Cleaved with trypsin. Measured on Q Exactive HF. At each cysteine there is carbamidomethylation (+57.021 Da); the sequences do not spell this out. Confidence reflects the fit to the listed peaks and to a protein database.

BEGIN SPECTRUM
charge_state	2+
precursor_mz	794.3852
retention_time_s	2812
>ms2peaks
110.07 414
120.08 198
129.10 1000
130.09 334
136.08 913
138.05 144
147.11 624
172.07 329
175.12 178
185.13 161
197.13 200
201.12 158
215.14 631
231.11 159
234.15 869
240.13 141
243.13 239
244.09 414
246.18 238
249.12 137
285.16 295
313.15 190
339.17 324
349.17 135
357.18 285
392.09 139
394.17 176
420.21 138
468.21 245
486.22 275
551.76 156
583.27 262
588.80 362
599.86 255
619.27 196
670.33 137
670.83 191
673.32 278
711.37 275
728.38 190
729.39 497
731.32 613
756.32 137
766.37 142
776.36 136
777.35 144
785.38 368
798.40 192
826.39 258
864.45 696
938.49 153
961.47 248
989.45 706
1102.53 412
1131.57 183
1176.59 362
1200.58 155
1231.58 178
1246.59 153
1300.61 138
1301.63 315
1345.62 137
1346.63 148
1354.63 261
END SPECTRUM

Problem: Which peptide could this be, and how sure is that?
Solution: ELNELYDKYADSK
Match probability: 0.90

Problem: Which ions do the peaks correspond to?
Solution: y1-H2O at 129.10, y1-NH3 at 130.09, imm Y at 136.08, y1 at 147.11, a2 at 215.14, y2 at 234.15, b2 at 243.13, internal-NE at 244.09, b3-H2O at 339.17, y3 at 349.17, b3 at 357.18, y4 at 420.21, b4-H2O at 468.21, b4 at 486.22, y5 at 583.27, y11++ at 673.32, y6 at 711.37, prec-H2O++ at 785.38, y7 at 826.39, y8 at 989.45, y9 at 1102.53, y10 at 1231.58, y11 at 1345.62, y11 M+1 at 1346.63, b11 at 1354.63